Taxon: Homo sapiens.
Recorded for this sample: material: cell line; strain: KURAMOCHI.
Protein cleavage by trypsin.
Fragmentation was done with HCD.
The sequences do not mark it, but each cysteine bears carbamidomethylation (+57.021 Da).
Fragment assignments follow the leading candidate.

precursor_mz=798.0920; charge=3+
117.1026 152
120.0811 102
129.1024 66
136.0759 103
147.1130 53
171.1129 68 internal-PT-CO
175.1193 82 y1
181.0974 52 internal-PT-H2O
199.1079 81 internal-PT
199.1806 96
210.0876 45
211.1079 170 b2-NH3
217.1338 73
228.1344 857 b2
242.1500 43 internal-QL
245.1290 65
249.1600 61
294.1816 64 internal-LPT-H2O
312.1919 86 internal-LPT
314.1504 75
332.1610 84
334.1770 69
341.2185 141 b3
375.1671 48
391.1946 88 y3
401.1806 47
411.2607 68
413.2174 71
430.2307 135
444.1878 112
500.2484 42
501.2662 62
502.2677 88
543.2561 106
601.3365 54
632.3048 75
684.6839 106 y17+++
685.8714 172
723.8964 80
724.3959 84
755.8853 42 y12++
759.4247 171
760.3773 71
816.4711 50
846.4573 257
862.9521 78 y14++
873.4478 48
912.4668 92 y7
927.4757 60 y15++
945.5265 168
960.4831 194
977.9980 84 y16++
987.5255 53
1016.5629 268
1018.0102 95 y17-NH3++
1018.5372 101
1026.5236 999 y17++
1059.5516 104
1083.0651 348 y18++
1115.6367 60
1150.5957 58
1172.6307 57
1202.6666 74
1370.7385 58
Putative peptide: VQLPTETLQELLDLHRDSER (90%)
Mods: none
Elemental formula: C102H170N30O36
Error: +6.2 ppm
Share of listed intensity explained: 47%
Cleavages seen: 9 of 19
Further peaks fit a co-eluting peptide: LIPTLVSIMQAPADK, charge 2, m/z 798.96; its peaks: y1 147.1130, y4 430.2307, y5 501.2662, y8 873.4478, y9 960.4831, y10 1059.5516, y11 1172.6307, y13 1370.7385